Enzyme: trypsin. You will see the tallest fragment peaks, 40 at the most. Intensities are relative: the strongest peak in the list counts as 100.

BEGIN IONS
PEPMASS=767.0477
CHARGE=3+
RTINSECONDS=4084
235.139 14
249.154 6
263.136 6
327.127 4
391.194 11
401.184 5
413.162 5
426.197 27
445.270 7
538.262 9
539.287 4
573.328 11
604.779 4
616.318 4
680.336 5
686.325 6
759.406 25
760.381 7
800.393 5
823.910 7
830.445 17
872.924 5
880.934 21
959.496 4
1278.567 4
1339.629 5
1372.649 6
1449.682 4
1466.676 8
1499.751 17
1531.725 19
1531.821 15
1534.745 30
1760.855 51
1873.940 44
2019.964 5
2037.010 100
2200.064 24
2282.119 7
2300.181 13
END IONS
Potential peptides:
1. VYYLNFKPEADEAWQNLAK [99%]
Precursor error: -4.7 ppm
Share of listed intensity explained: 71%
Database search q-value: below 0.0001
Order taken from the database: P8-D11, N16-K19
What each peak is: 445.270 -> y4 | 573.328 -> y5 +Q | 759.406 -> y6 +W | 830.445 -> y7 +A | 959.496 -> y8 +E | 686.325 -> y12++ | 1499.751 -> y13 +K | 823.910 -> y14++ +F | 1760.855 -> y15 +N | 880.934 -> y15++ | 1873.940 -> y16 +L | 2037.010 -> y17 +Y | 2200.064 -> y18 +Y | 263.136 -> b2 +VY | 426.197 -> b3 +Y | 539.287 -> b4 +L | 800.393 -> b6 +NF | 2019.964 -> y17-NH3 | 391.194 -> int YLN | 413.162 -> int PEAD | 538.262 -> int YLNF